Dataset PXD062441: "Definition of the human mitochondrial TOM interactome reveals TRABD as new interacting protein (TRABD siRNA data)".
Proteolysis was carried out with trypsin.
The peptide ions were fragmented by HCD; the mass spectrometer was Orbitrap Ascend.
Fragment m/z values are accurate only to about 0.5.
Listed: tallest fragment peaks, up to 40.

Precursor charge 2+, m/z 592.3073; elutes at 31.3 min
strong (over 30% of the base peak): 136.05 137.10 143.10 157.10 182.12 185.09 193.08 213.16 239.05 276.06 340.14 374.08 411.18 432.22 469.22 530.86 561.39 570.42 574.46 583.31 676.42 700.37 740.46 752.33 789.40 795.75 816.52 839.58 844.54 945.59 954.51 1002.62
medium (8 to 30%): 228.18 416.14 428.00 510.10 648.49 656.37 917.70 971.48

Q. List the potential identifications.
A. QTDVGITHFR(+10) (99%)

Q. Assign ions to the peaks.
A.
185.09,y1+
213.16,b2-NH3+
416.14,a4+
469.22,y3+
570.42,y4+
583.31,prec-H2O++
740.46,y6+
839.58,y7+
954.51,y8+
971.48,a9+